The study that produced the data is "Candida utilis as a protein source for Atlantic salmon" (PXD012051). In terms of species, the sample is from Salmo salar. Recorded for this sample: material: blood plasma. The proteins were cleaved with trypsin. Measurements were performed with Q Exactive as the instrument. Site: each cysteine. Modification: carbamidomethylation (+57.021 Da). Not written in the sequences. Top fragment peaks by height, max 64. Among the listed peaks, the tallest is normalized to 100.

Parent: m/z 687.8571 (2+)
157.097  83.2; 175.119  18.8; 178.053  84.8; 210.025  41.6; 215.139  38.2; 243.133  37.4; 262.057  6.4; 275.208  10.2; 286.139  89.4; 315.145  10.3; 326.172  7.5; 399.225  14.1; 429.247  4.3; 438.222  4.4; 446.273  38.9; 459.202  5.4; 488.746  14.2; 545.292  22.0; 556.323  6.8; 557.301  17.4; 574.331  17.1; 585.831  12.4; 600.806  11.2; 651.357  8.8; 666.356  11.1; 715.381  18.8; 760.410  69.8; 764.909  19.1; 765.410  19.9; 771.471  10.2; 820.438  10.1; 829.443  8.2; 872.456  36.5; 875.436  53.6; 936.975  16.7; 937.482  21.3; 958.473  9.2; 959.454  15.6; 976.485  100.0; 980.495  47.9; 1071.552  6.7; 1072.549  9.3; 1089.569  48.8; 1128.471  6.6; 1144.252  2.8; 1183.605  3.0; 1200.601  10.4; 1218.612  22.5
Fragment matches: 157.10 [b1], 215.14 [int. LT], 243.13 [int. EL], 275.21 [y2], 286.14 [b2], 315.15 [int. WQ], 399.23 [b3], 429.25 [y4-NH3], 438.22 [y7²⁺], 446.27 [y4], 488.75 [y8²⁺], 545.29 [y9²⁺], 557.30 [y5-NH3], 574.33 [y5], 600.81 [y10-H2O²⁺], 760.41 [y6], 875.44 [y7], 958.47 [y8-H2O], 959.45 [y8-NH3], 976.49 [y8], 1071.55 [y9-H2O], 1072.55 [y9-NH3], 1089.57 [y9], 1200.60 [y10-H2O], 1218.61 [y10]
Top hit: [Carbamyl]-IELTDWQGNKK 0.90
PTMs: carbamylation on the N-terminus
Molecular formula: C60H95N17O20
Calculated mass: 1373.6939 Da
Intensity explained: 64%
Backbone bonds with an ion: 8 of 10
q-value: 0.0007
Protein: Fibrinogen gamma chain (fgg, A0A1S3RF10)
Protein positions: 267-277
Taxon: Salmo salar
Measured neutral mass: 1373.700 Da